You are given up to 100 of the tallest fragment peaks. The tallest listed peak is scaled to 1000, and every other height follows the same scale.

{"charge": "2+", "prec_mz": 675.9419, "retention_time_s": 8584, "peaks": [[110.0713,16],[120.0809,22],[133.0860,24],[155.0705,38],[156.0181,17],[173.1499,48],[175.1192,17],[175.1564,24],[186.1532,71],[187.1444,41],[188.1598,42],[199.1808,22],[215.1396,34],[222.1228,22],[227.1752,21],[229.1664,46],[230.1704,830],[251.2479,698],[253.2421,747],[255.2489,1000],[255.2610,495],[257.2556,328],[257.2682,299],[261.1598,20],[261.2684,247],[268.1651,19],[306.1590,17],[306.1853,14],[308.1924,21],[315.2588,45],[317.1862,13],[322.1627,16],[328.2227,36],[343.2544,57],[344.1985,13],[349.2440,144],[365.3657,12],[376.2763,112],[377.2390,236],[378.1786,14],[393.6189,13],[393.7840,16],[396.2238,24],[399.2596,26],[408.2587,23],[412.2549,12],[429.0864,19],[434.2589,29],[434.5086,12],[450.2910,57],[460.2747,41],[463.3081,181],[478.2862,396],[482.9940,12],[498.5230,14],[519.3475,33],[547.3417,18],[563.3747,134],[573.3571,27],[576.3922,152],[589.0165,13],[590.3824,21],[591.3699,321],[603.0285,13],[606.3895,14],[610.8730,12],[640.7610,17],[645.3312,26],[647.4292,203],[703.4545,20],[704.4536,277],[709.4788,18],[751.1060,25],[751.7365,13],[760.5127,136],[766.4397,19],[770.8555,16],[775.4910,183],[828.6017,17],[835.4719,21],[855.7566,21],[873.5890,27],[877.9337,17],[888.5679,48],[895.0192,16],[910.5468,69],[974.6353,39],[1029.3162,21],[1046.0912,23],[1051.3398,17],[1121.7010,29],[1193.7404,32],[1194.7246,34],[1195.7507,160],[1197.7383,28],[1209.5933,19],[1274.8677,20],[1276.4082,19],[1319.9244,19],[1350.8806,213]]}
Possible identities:
1. [TMT6plex]-FTIIALSK[TMT6plex]: very high, 99%
Modified residues: a TMT 6/10/11-plex tag on the N-terminus and a TMT 6/10/11-plex tag on K8 | Calculated mass: 1349.8688 Da | Matched intensity: 41% | Backbone bonds with an ion: 7 of 7 | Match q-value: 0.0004 | Taxon: Cyprinodon variegatus | Neutral mass: 1349.869 Da | Order not shown by the fragments: none
Matched peaks: imm F = 120.08; tag ion = 230.17; internal TII = 328.22; a1 = 349.24; y1 = 376.28; b1 = 377.24; internal TIIA = 399.26; a2 = 450.29; b2-18 = 460.27; y2 = 463.31; b2 = 478.29; a3 = 563.37; b3-18 = 573.36; y3 = 576.39; b3 = 591.37; y4 = 647.43; b4 = 704.45; y5 = 760.51; b5 = 775.49; y6 = 873.59; b6 = 888.57; y7 = 974.64; parent = 1350.88

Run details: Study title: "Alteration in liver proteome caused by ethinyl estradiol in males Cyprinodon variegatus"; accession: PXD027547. The sample was taken from Cyprinodon variegatus. Conditions of this sample: run type: fraction series; material: liver; sex: male; TMT mix: 5 ethinyl estradiol 100 ng/L pools and 5 solvent control (DMSO) pools; time: 7 days exposure. Cleaved with trypsin. For these measurements the instrument was LTQ Orbitrap Elite.